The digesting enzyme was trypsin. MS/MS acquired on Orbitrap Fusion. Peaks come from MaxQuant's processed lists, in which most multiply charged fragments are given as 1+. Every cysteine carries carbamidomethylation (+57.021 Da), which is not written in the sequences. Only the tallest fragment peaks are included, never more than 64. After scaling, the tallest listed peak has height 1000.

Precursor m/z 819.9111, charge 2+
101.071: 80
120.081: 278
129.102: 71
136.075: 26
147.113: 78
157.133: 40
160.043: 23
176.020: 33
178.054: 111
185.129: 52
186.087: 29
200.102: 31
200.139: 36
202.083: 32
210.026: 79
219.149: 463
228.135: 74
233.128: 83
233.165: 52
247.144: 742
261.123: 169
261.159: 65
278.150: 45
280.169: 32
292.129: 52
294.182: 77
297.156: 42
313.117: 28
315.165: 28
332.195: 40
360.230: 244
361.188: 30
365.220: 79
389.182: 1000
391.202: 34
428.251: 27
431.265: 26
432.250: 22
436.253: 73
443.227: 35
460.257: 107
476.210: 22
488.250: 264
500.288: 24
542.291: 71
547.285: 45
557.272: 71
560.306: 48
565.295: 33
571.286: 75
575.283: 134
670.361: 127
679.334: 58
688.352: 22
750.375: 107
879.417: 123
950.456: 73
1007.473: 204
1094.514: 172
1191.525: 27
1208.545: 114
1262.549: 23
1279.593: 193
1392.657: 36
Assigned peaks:
- 147.113: y1
- 294.182: y2
- 365.220: y3
- 436.253: y4
- 565.295: y5
- 679.334: y6
- 750.375: y7
- 879.417: y8
- 950.456: y9
- 1007.473: y10
- 1094.514: y11
- 1208.545: y12
- 1279.593: y13
- 1392.657: y14
- 247.144: b2
- 360.230: b3
- 431.265: b4
- 129.102: y1-H2O
- 547.285: y5-H2O
- 1191.525: y12-NH3
- 1262.549: y13-NH3
- 219.149: a2
- 157.133: int(LA-CO)
- 185.129: int(LA)
- 186.087: int(AN)
- 202.083: int(NS)
- 233.165: int(FL-CO)
- 261.159: int(FL)
- 332.195: int(FLA)
- 120.081: immonium F
Leading candidate: VFLANSGAEANEAAFK - almost certain, 99%
Modified residues: none
Precursor mass error: +1.7 ppm
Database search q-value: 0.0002